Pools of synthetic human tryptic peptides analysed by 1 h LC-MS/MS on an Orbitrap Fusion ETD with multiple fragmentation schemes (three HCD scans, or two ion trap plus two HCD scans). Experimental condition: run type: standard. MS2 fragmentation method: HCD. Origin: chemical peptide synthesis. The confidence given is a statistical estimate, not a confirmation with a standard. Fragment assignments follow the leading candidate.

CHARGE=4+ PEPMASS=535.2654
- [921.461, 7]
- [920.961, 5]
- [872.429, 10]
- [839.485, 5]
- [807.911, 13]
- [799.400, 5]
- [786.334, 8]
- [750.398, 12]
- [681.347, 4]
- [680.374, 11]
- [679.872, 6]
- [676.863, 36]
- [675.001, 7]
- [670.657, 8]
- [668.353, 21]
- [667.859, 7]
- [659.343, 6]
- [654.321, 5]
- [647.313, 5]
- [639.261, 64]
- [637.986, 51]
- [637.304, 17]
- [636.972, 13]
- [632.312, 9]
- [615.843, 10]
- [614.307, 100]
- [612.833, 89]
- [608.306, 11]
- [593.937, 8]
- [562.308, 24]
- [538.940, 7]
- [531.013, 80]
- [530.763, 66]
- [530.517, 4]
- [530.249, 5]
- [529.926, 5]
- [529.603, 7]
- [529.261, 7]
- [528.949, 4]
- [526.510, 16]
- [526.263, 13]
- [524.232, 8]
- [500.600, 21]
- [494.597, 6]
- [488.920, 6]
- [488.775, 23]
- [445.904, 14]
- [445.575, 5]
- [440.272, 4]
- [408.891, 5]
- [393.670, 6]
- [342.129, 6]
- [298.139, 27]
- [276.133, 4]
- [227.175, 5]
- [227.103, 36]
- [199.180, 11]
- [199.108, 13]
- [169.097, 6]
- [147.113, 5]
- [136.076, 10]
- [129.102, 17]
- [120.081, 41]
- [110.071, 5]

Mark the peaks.
y1 +K	147.11
y3 +HR	440.27
y7	839.49
y8²⁺ +H	488.78
y9²⁺ +F	562.31
y10²⁺ +T	612.83
y10³⁺	408.89
y11²⁺ +Q	676.86
y12²⁺ +F	750.40
y12³⁺	500.60
y13²⁺ +D	807.91
y13³⁺	538.94
y14²⁺ +E	872.43
y15²⁺ +P	920.96
y15³⁺	614.31
y16³⁺ +A	637.99
b2 +PE	227.10
b3 +A	298.14
b5 +PE	524.23
b6 +D	639.26
b7 +F	786.33
y1-H2O	129.10
y11-H2O²⁺	667.86
y11-NH3²⁺	668.35
y13-NH3²⁺	799.40
a2	199.11
p-H2O⁴⁺	530.76
p-NH3⁴⁺	531.01
internal-AP	169.10
internal-FQ	276.13
internal-PED	342.13
Imm-H	110.07
Imm-F	120.08
y15²⁺ M+1	921.46

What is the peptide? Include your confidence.
#1 PEAPEDFQTFHASLQHRK: confident

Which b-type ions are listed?
b2, b3, b5, b6 and b7.

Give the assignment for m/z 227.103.
What appears at m/z 227.103 is b2, namely the first 2 residues (PE), charge 1+.

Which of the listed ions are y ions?
y1, y3, y7, y8, y9, y10, y11, y12, y13, y14, y15 and y16.

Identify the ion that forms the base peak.
Peak m/z 614.307 -> y15³⁺: the last 15 residues (PEDFQTFHASLQHRK), charge 3+.